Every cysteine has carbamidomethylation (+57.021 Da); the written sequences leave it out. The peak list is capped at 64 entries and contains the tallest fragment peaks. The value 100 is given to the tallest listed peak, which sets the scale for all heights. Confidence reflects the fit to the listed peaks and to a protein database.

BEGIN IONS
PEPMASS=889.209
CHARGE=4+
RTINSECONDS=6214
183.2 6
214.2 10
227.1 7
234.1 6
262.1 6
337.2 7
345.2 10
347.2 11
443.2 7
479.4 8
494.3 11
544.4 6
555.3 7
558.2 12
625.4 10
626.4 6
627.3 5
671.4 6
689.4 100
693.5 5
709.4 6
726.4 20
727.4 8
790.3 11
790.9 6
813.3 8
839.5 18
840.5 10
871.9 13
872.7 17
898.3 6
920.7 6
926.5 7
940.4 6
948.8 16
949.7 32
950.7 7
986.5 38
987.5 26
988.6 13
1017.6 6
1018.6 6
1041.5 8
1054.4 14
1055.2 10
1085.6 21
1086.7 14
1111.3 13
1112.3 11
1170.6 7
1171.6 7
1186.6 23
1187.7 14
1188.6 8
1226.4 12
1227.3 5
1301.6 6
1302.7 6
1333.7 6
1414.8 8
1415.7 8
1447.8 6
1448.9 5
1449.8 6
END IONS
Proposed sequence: VNVKNEEIDEMIKEAPGPINFTVFLTMFGE(+14.02)K, probability 80%; alternatively VNVKNEEIDEMIKEAPGPINFTVFLTMFGEK(+14.02), probability 5%
The fragments leave the site open.
From protein: Myosin regulatory light chain 2, ventricular/cardiac muscle isoform (MYL2, P10916)
Organism: Homo sapiens
Neutral mass: 3552.807 Da
Ion assignments, assuming the first: 347.2 (y3); 494.3 (y4); 625.4 (y5); 726.4 (y6); 839.5 (y7); 986.5 (y8); 1085.6 (y9); 1186.6 (y10); 1333.7 (y11); 1447.8 (y12); 214.2 (b2); 555.3 (b5); 813.3 (b7); 926.5 (b8); 1041.5 (b9); 1170.6 (b10); 1301.6 (b11); 871.9 (b15(2+)); 920.7 (b16(2+)); 948.8 (b17(2+)); 1054.4 (b19(2+)); 1111.3 (b20(2+)); 790.3 (b21(3+)); 709.4 (y6-NH3); 1226.4 (b22-H2O(2+)); 727.4 (y6 iso1); 840.5 (y7 iso1); 987.5 (y8 iso1); 1086.7 (y9 iso1); 1187.7 (y10 iso1); 1302.7 (b11 iso1); 1448.9 (y12 iso1)

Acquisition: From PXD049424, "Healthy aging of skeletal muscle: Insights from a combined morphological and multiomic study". The biological source of the sample is Homo sapiens. Recorded for this sample: material: skeletal muscle biopsy; clinical group: healthy (no neuromuscular disorder); extract: whole tissue protein lysate, tryptic digest. The sample was digested using trypsin. Which instrument and fragmentation? Orbitrap Fusion Lumos and HCD. Expect fragment mass errors of up to 0.5 m/z.